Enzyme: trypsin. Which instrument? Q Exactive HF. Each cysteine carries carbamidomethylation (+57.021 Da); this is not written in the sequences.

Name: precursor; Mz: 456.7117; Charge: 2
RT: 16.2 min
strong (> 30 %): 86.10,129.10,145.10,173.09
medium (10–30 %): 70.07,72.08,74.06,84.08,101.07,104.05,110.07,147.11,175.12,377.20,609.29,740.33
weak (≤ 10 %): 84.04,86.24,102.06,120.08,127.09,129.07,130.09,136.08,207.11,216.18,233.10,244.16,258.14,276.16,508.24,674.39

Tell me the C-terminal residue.
K, that is, lysine.

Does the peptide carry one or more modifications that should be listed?
No.

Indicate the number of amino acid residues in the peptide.
Peptide length = 8 residues.

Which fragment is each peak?
74.06 (a1) | 84.04 (immonium E-H2O) | 84.08 (immonium K-NH3) | 102.06 (immonium E) | 104.05 (immonium M) | 129.10 (y1-H2O) | 130.09 (y1-NH3) | 145.10 (a2) | 147.11 (y1) | 173.09 (b2) | 233.10 (internal-MT) | 258.14 (y2-H2O) | 276.16 (y2) | 377.20 (y3) | 508.24 (y4) | 609.29 (y5) | 740.33 (y6)

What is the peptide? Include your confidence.
1) TAMTMTEK | 0.99

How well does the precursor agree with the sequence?
The m/z should be 456.7119 in theory, so the error is -0.4 ppm.